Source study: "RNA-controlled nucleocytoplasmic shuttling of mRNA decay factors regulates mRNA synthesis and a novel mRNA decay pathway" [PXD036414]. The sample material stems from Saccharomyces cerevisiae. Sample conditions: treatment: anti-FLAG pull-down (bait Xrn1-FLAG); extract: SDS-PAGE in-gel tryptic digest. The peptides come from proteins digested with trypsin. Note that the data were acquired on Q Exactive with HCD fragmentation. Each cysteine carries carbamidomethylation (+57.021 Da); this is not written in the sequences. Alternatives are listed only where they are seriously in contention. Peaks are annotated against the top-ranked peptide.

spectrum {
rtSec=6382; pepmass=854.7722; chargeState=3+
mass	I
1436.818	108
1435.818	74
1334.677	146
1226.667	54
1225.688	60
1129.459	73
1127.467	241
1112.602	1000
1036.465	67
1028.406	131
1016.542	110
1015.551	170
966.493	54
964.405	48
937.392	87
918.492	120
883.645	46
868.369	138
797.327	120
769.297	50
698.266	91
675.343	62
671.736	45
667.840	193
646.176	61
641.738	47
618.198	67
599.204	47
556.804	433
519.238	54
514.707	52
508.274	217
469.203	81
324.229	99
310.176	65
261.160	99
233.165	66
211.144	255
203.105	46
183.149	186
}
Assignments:
  918.492 y8
  1015.551 y9 +P
  508.274 y9 2+
  1112.602 y10 +P
  556.804 y10 2+
  1225.688 y11 +L
  1435.818 y13 +PL
  698.266 b5
  797.327 b6 +V
  868.369 b7 +A
  1028.406 b8 +C
  1127.467 b9 +V
  964.405 b8-CH4SO
  183.149 internal PL-CO
  211.144 internal PL
  233.165 internal FL-CO
  261.160 internal FL
  324.229 internal PLL
  1436.818 y13 iso1
Match: VCQYM(ox)VACVPLLPPPEDVAFLK
Est. probability: 90%
Lower-ranked matches: none found
Chemical formula: C117H184N26O32S3
Calculated monoisotopic mass: 2561.2732 Da
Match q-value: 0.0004
Protein: 26S proteasome regulatory subunit RPN1 (RPN1, P38764)
Organism: Saccharomyces cerevisiae
Order not fixed by the main ion series: V1-M5, P10-L11, P15-K22